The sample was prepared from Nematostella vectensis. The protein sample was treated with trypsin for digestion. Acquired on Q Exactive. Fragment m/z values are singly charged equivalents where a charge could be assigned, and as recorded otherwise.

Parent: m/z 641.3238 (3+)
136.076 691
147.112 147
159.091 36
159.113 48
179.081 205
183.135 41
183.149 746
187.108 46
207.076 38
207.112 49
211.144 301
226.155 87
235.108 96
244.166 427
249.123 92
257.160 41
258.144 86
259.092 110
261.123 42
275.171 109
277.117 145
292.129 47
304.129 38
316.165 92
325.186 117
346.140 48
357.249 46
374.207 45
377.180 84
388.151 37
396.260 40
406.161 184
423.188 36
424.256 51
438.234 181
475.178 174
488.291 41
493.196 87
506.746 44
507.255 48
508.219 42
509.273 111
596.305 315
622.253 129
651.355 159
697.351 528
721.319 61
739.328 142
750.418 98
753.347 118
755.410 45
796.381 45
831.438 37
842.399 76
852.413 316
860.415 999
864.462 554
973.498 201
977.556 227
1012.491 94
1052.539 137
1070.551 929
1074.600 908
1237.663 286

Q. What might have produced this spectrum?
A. VSFEEFLPIYTSAYQK
Est. probability: 99%

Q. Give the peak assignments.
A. imm Y 136.076, y1 147.112, a2 159.113, int(LP-28) 183.149, b2 187.108, int(SF-28) 207.112, int(LP) 211.144, int(SF) 235.108, int(FE-28) 249.123, y2-18 257.160, y2-17 258.144, int(EE) 259.092, y2 275.171, int(FE) 277.117, int(YQ) 292.129, b3-18 316.165, int(PIY) 374.207, int(FEE-18) 388.151, int(FEE) 406.161, int(YTSA) 423.188, y3 438.234, int(SFEE) 493.196, y4 509.273, y5 596.305, y6 697.351, b6-18 721.319, b6 739.328, y7-18 842.399, b7 852.413, y7 860.415, y8 973.498, y9-18 1052.539, y9 1070.551